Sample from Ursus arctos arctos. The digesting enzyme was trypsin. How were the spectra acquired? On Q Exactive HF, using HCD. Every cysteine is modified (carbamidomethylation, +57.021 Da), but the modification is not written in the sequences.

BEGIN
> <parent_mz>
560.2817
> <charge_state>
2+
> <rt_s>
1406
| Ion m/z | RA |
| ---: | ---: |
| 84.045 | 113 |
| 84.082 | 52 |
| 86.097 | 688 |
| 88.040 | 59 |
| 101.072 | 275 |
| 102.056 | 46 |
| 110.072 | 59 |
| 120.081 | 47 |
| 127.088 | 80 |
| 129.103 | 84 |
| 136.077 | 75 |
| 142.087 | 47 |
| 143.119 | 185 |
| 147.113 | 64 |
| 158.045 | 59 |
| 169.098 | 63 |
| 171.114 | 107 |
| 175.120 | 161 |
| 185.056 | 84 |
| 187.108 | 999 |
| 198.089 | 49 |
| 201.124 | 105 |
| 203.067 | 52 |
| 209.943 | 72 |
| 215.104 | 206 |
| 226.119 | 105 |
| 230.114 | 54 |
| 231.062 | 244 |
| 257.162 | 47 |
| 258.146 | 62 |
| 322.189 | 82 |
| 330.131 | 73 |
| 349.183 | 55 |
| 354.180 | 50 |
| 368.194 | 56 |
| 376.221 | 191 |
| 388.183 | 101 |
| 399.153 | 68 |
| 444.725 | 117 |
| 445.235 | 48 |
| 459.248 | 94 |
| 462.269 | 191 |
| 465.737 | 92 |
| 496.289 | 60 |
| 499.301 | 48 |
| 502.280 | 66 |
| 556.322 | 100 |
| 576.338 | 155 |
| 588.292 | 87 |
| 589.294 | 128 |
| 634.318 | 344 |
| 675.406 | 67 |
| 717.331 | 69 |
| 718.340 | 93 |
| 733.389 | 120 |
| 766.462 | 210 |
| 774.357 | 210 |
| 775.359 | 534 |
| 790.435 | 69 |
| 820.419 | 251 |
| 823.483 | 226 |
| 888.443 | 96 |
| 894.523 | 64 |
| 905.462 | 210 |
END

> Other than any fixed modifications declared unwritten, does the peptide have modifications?
None to report.

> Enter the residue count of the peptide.
Peptide length = 10 residues.

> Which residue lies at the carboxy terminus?
K, that is, lysine.

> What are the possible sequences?
DVDDVSITQK 0.99

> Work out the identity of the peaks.
a(2) (187.108), immonium L/I (86.097), immonium Q (101.072), y(8) (905.462), b(2) (215.104), y(3) (376.221), y(5) (576.338), y(8)-NH3^2 (444.725), immonium Q-NH3 (84.045), y(8)-NH3 (888.443), y(1)-H2O (129.103), b(3) (330.131), y(7) (790.435), y(6) (675.406), y(1) (147.113), y(2)-NH3 (258.146), a(1) (88.040), immonium K-NH3 (84.082), y(2)-H2O (257.162)